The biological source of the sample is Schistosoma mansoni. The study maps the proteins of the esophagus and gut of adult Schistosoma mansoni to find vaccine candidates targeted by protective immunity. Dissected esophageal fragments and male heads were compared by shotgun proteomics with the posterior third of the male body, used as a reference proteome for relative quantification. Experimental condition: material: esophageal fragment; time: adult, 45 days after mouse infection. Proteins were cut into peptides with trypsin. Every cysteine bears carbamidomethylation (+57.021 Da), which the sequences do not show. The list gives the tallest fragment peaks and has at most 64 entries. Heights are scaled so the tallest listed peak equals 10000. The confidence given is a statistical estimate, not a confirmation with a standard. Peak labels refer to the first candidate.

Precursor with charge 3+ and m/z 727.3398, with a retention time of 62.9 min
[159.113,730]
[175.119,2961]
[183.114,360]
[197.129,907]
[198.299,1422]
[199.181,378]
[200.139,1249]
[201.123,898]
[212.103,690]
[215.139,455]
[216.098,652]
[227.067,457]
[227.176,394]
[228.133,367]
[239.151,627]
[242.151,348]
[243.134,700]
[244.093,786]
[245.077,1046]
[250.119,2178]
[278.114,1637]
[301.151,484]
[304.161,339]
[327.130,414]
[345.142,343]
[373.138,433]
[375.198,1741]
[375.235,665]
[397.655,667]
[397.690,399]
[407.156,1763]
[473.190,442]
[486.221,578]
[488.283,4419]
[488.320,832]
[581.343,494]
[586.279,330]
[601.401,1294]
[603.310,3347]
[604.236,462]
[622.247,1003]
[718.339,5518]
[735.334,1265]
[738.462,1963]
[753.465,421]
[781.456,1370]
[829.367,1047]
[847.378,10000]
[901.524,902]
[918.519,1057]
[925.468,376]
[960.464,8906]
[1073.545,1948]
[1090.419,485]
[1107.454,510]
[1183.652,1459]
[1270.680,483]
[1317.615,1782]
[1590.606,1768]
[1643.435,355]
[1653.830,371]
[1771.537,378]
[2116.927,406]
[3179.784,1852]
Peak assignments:
m/z 175.119: y1 +R
m/z 304.161: y2 +E
m/z 375.198: y3 +A
m/z 488.283: y4 +I
m/z 603.310: y5 +D
m/z 718.339: y6 +D
m/z 847.378: y7 +E
m/z 960.464: y8 +L
m/z 1073.545: y9 +I
m/z 1317.615: y11 +DE
m/z 278.114: b2 +NY
m/z 407.156: b3 +E
m/z 622.247: b5 +SQ
m/z 735.334: b6 +I
m/z 1107.454: b9 +QDE
m/z 586.279: y5-NH3
m/z 829.367: y7-H2O
m/z 604.236: b5-H2O
m/z 250.119: a2
m/z 199.181: internal-IL-CO
m/z 215.139: internal-EI-CO
m/z 216.098: internal-SQ
m/z 227.067: internal-DE-H2O
m/z 227.176: internal-IL
m/z 242.151: internal-QI
m/z 243.134: internal-EI
m/z 244.093: internal-QD
m/z 245.077: internal-DE
m/z 327.130: internal-ESQ-H2O
m/z 345.142: internal-ESQ
m/z 373.138: internal-QDE
m/z 473.190: internal-LEDD
m/z 486.221: internal-IQDE
ID: NYESQIQDEILEDDIAER
Confidence: 99%
PTMs: none
Molecular formula: C91H142N24O38
Theoretical neutral mass: 2178.9917 Da
Mass error: +2.7 ppm
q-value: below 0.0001
From protein: Titin (A0A5K4F423)
Location: 7710-7727
Organism: Schistosoma mansoni
Stretches of unproven order: N1-Y2, S4-Q5, D8-E9
Another precursor seems to contribute: VRPLDTVHQLM(+15.99)DLTSPNAYHLIVTR (4+, m/z 727.14): y3 375.235, y4 488.320, b5 581.343, y5 601.401, y6 738.462, b7 781.456, y7 901.524, b8 918.519, y10 1183.652